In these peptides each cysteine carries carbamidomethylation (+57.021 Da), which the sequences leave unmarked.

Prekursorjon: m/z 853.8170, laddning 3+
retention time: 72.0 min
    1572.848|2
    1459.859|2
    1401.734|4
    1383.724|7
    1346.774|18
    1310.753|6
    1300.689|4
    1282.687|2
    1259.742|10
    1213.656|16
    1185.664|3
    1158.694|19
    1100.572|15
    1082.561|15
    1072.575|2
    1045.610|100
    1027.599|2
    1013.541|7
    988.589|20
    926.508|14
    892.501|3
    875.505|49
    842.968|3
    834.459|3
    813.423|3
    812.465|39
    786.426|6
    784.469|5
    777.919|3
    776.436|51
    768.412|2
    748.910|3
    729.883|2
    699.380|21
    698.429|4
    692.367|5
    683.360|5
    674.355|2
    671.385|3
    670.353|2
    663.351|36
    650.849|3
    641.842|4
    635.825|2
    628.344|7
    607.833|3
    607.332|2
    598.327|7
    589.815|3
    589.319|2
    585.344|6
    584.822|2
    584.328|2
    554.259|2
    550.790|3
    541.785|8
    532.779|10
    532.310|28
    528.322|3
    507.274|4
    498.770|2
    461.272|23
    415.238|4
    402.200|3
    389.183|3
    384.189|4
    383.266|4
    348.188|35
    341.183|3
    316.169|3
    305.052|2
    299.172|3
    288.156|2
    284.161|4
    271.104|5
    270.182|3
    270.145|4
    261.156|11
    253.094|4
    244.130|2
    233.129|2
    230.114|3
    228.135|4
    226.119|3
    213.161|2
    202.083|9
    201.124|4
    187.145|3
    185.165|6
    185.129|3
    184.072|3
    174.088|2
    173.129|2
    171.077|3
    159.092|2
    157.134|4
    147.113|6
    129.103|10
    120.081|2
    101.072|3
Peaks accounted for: 147.113 = y1; 261.156 = y2; 348.188 = y3; 461.272 = y4; 532.310 = y5; 663.351 = y6; 776.436 = y7; 875.505 = y8; 988.589 = y9; 1045.610 = y10; 1158.694 = y11; 1259.742 = y12; 1346.774 = y13; 1459.859 = y14; 628.344 = b5; 699.380 = b6; 812.465 = b7; 926.508 = b8; 1013.541 = b9; 507.274 = b9²⁺; 1100.572 = b10; 550.790 = b10²⁺; 1213.656 = b11; 607.332 = b11²⁺; 1300.689 = b12; 650.849 = b12²⁺; 1401.734 = b13; 786.426 = b15²⁺; 842.968 = b16²⁺; 892.501 = b17²⁺; 129.103 = y1-H2O; 244.130 = y2-NH3; 1027.599 = y10-H2O; 1082.561 = b10-H2O; 541.785 = b10-H2O²⁺; 598.327 = b11-H2O²⁺; 1282.687 = b12-H2O; 641.842 = b12-H2O²⁺; 1383.724 = b13-H2O; 692.367 = b13-H2O²⁺; 748.910 = b14-H2O²⁺; 777.919 = b15-NH3²⁺; 834.459 = b16-NH3²⁺; 671.385 = a6; 784.469 = a7; 1072.575 = a10; 1185.664 = a11; 157.134 = internal-AI-CO; 173.129 = internal-SL-CO; 174.088 = internal-NS-CO; 184.072 = internal-NS-H2O; 185.129 = internal-AI; 185.165 = internal-LV-CO; 201.124 = internal-SL; 202.083 = internal-NS; 213.161 = internal-LV; 228.135 = internal-IN; 230.114 = internal-TQ; 270.145 = internal-SSL-H2O; 270.182 = internal-GLV; 288.156 = internal-SSL; 299.172 = internal-AIN; 316.169 = internal-IMA; 383.266 = internal-LGLV; 402.200 = internal-INSS; 415.238 = internal-VIMA; 101.072 = immonium Q; 607.833 = b11²⁺ iso1
Possible sequences:
#1 LRETQAINSSLSTLGLVIMALSNK 0.99
Calculated monoisotopic mass: 2558.4102 Da
Precursor error: +7.4 ppm
Matched intensity: 87%
Cleavages seen: 19 of 23
Species: Homo sapiens
Observed mass: 2558.429 Da
Stretches of unproven order: L1-Q5

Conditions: Sampled organism(s): Homo sapiens. Deep site-specific mapping of SUMO2/3 acceptor lysines in human U2OS cells using a lysine-deficient (K0) SUMO enrichment strategy, with analysis of co-modification by phosphorylation and other PTMs. Replicate preparations in several series were analysed both unfractionated and as peptide fractions. Experimental condition: strain: U2OS; material: cells; method: Q Exactive HF; fraction: F6. The protease here was trypsin. Fragment ions were generated by HCD.